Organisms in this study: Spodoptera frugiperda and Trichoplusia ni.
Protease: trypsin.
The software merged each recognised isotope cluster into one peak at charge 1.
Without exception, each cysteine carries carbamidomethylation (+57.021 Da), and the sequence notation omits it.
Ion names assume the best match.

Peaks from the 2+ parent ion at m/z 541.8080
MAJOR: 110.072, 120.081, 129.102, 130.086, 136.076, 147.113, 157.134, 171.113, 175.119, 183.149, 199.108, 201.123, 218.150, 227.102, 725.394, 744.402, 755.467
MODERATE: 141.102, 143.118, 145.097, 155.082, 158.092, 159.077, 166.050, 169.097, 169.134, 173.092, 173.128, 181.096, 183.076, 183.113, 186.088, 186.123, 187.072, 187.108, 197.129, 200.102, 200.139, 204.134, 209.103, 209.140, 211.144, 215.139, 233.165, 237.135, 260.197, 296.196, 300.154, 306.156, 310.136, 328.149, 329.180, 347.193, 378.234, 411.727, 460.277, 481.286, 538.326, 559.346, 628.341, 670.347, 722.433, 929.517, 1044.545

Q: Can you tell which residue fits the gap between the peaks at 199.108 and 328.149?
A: The gap amounts to 129.041; the matching residue is glutamate (E) at residue mass 129.043.

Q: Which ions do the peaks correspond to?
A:
y1-H2O: 129.102
y1-NH3: 130.086
y1: 147.113
a2: 171.113
b2-H2O: 181.096
b2: 199.108
y2-H2O: 200.139
y2-NH3: 201.123
y2: 218.150
internal PVV: 296.196
a3: 300.154
b3-H2O: 310.136
b3: 328.149
y3-H2O: 329.180
y3: 347.193
y7^2: 378.234
y4: 460.277
internal PVVLE: 538.326
y5: 559.346
y7: 755.467

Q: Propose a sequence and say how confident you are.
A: TPEPVVLEAK
Probability correct: 99%
Alternative assignments: none found

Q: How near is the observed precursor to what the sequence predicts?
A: The calculated m/z comes out at 541.8082, for an error of -0.4 ppm.

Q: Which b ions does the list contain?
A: b2 and b3.

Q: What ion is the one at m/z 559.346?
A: The peak at m/z 559.346 belongs to y5, i.e. the last 5 residues (VLEAK), charge 1+.

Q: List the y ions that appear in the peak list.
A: y1, y2, y3, y4, y5 and y7.